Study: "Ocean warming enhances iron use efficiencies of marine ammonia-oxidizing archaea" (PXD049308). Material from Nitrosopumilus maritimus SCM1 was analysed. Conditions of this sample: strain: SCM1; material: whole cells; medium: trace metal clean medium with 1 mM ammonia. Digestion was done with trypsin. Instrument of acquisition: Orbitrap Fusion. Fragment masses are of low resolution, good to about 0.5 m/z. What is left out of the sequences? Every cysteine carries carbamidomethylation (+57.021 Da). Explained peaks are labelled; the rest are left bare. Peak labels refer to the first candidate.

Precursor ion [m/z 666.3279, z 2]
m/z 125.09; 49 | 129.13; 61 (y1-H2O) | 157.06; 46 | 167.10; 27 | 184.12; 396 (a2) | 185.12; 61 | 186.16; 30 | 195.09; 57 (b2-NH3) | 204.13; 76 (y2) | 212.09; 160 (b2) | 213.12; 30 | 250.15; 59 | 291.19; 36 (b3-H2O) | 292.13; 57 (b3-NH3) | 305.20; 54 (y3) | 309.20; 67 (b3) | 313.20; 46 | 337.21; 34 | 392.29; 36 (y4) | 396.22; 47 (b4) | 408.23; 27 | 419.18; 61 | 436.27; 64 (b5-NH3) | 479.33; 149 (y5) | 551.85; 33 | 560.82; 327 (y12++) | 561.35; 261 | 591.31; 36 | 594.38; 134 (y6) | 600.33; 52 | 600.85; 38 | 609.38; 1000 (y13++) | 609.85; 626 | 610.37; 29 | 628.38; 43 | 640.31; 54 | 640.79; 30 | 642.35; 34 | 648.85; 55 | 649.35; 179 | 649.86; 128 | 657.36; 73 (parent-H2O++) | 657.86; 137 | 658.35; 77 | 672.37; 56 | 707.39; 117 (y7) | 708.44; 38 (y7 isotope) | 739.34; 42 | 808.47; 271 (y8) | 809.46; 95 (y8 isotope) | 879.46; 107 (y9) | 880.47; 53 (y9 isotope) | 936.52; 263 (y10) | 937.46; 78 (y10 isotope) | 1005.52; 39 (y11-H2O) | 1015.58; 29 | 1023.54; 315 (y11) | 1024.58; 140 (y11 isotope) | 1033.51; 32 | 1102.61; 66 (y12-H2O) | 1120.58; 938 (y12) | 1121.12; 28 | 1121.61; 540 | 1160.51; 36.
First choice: NPPSGATIDSSTGK
P(correct): 99%
Lower-ranked matches: none
Mods: none
Chemical formula: C54H90N16O23
Precursor error: +3.6 ppm
Explained intensity: 64%
Species: Nitrosopumilus maritimus
Residues the ladder does not order: G13-K14